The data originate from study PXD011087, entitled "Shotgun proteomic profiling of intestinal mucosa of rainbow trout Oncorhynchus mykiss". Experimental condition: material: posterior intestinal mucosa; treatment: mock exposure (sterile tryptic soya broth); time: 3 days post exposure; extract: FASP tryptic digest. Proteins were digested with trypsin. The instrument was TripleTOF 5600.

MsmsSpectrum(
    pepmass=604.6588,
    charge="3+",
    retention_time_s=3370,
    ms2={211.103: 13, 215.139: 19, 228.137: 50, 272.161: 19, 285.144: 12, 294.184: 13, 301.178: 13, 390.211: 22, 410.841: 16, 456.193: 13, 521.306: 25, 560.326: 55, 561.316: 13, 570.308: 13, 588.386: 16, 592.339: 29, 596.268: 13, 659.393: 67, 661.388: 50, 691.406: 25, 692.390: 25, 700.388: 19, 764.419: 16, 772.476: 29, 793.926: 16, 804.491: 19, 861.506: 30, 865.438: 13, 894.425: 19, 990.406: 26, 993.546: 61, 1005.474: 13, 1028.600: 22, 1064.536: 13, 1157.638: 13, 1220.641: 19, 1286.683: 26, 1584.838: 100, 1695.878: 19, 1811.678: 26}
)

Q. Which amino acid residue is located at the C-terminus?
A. That is lysine (K).

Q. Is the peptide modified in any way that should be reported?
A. None.

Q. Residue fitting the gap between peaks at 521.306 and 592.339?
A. The distance between the peaks is 71.033, which fits the residue mass of alanine (A), 71.037.

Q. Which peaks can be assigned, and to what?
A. 294.184 = y2 +FK, 521.306 = y5 +GVA, 592.339 = y6 +A, 691.406 = y7 +V, 804.491 = y8 +L, 1028.600 = y10 +SH, 1157.638 = y11 +E, 1286.683 = y12 +E, 700.388 = y13^2 +L, 764.419 = y15^2 +GA, 1584.838 = y16 +G, 228.137 = b2 +VQ, 1220.641 = b12, 570.308 = y11-18^2, 1695.878 = y17-17

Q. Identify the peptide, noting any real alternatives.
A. VQGGALEESHLVAGVAFK - secure

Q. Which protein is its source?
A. T-complex protein 1 subunit eta (cct7, A0A8C7PV29), residues 203 to 220.

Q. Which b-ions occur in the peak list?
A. b2 and b12.